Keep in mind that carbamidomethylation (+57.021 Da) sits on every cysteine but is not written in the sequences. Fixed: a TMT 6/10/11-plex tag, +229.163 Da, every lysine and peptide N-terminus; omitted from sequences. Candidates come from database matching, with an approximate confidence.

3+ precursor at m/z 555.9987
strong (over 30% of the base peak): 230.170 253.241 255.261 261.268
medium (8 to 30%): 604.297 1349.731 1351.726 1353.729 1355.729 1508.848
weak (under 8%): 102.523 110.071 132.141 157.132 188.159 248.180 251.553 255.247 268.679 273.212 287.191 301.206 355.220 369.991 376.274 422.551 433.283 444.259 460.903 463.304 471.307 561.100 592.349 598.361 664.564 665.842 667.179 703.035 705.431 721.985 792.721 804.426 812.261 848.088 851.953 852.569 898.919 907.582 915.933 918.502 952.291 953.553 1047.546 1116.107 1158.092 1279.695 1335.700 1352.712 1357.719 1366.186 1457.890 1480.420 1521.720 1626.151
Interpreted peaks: {"230.170": "tag ion", "273.212": "a(1)", "301.206": "b(1)", "376.274": "y(1)", "463.304": "y(2)", "592.349": "y(3)", "604.297": "b(4)", "705.431": "y(4)"}
Call: AMGDKIESK, highly likely, 90%
Monoisotopic mass: 1664.9740 Da; Bonds covered: 6 of 8; Protein: Propionyl-CoA carboxylase alpha chain, mitochondrial (MGAL_10B025747, A0A8B6EHM7); Protein's organism: Mytilus galloprovincialis; Residues the ladder does not order: M2-D4

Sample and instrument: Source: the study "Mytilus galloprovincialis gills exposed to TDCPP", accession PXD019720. Material from Mytilus galloprovincialis was analysed. Sample conditions: run type: fraction series; material: gills; mixed conditions: control, solvent control (acetone) and TDCPP 10 µg/L at 7 and 28 days; extract: high pH reversed-phase peptide fraction; fraction: fraction 5. Proteolytic enzyme: trypsin. The peptides were measured on LTQ Orbitrap Elite.